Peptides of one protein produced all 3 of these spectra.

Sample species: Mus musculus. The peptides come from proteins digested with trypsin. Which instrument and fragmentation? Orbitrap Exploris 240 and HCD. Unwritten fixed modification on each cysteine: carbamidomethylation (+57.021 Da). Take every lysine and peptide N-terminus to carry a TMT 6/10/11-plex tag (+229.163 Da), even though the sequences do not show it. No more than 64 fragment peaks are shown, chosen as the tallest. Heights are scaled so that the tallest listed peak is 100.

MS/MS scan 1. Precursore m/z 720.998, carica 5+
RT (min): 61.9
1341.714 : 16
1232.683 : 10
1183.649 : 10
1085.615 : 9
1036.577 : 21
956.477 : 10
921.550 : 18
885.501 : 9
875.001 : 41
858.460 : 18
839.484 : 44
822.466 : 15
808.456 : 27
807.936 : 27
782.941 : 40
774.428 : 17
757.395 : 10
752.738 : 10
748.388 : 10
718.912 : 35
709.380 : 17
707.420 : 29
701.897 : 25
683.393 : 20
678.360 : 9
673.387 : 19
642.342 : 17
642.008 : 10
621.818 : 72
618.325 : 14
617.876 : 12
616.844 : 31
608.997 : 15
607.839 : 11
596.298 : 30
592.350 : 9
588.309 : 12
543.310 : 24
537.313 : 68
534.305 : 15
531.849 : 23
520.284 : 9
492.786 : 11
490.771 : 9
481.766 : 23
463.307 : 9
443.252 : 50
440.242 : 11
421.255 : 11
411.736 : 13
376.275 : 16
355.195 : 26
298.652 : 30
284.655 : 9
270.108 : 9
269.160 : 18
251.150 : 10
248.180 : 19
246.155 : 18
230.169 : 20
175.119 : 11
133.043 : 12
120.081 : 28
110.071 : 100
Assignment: RLAAEDVTFIGPDTHAIQAMGDKIESK - secure
Interpreted peaks: [(376.275, "y1+"), (463.307, "y2+"), (592.350, "y3+"), (531.849, "y5++"), (617.876, "y7++"), (683.393, "y8++"), (718.912, "y9++"), (782.941, "y10++"), (839.484, "y11++"), (875.001, "y12++"), (752.738, "y17+++"), (885.501, "b6+"), (443.252, "b6++"), (492.786, "b7++"), (1085.615, "b8+"), (543.310, "b8++"), (1232.683, "b9+"), (616.844, "b9++"), (673.387, "b10++"), (701.897, "b11++"), (807.936, "b13++"), (858.460, "b14++"), (618.325, "b15+++"), (642.008, "b16+++"), (774.428, "y10-NH3++"), (534.305, "b8-H2O++"), (607.839, "b9-H2O++"), (270.108, "int. GPD"), (110.071, "Imm-H"), (120.081, "Imm-F"), (230.169, "intact tag"), (642.342, "b16+++ 13C")]
Further peaks fit a co-eluting peptide: DNHLLGTFDLTGIPPAPR (3+), giving y1+ 175.119, y5+ 537.313, b3+ 596.298, y7+ 707.420, b4+ 709.380, b5+ 822.466, y9+ 921.550, y10+ 1036.577, y11+ 1183.649, y13+ 1341.714

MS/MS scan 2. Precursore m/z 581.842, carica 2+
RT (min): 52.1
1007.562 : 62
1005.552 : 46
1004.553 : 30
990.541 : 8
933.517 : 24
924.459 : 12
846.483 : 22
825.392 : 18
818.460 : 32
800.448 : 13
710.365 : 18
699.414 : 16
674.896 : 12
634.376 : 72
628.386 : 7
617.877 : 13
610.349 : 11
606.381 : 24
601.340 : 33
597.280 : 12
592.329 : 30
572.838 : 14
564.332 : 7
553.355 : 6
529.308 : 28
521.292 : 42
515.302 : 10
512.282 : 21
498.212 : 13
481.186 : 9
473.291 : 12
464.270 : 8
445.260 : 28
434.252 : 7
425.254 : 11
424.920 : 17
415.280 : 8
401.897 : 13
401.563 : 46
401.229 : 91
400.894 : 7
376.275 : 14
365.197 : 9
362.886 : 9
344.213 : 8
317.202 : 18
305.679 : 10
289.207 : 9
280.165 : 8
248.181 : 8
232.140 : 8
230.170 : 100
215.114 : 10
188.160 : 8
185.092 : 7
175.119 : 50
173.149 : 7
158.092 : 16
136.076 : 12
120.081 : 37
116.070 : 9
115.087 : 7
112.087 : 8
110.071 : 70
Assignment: SFGLPSIGR - secure
Interpreted peaks: [(175.119, "y1+"), (232.140, "y2+"), (529.308, "y5+"), (699.414, "y7+"), (846.483, "y8+"), (317.202, "b1+"), (464.270, "b2+"), (521.292, "b3+"), (634.376, "b4+"), (818.460, "b6+"), (158.092, "y1-NH3+"), (215.114, "y2-NH3+"), (512.282, "y5-NH3+"), (800.448, "b6-H2O+"), (289.207, "a1+"), (606.381, "a4+"), (572.838, "precursor-H2O++"), (112.087, "Imm-R-NH3"), (120.081, "Imm-F"), (230.170, "intact tag")]

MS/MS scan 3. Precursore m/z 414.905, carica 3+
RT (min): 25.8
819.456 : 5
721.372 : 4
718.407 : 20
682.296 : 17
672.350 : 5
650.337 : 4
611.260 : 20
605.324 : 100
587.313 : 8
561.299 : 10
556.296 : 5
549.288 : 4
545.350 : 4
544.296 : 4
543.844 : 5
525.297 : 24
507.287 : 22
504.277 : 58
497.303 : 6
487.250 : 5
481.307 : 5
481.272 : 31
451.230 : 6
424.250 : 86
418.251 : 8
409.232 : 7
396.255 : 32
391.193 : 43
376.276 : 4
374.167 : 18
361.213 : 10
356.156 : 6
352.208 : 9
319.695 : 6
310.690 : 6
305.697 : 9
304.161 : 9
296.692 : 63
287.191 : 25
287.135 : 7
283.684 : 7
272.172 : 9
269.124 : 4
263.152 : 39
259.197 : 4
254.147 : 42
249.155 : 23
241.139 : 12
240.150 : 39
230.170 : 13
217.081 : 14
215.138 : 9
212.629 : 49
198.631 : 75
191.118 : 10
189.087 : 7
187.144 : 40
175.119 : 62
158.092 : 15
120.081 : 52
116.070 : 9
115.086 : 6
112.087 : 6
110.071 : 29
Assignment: GHTLTLSER - secure
Interpreted peaks: [(175.119, "y1+"), (304.161, "y2+"), (391.193, "y3+"), (504.277, "y4+"), (605.324, "y5+"), (718.407, "y6+"), (819.456, "y7+"), (287.191, "b1+"), (424.250, "b2+"), (212.629, "b2++"), (525.297, "b3+"), (263.152, "b3++"), (319.695, "b4++"), (158.092, "y1-NH3+"), (287.135, "y2-NH3+"), (374.167, "y3-NH3+"), (487.250, "y4-NH3+"), (587.313, "y5-H2O+"), (507.287, "b3-H2O+"), (254.147, "b3-H2O++"), (310.690, "b4-H2O++"), (361.213, "b5-H2O++"), (259.197, "a1+"), (396.255, "a2+"), (497.303, "a3+"), (409.232, "precursor-NH3+++"), (187.144, "int. TL-CO"), (189.087, "int. SE-CO"), (215.138, "int. TL"), (217.081, "int. SE"), (110.071, "Imm-H"), (112.087, "Imm-R-NH3"), (230.170, "intact tag")]

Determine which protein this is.
Propionyl-CoA carboxylase alpha chain, mitochondrial (Pcca, Q91ZA3).

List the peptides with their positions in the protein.
RLAAEDVTFIGPDTHAIQAMGDKIESK (151-177), SFGLPSIGR (404-412), GHTLTLSER (510-518).

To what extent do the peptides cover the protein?
Residues covered: 45; residues in the protein: 724; coverage: 6%.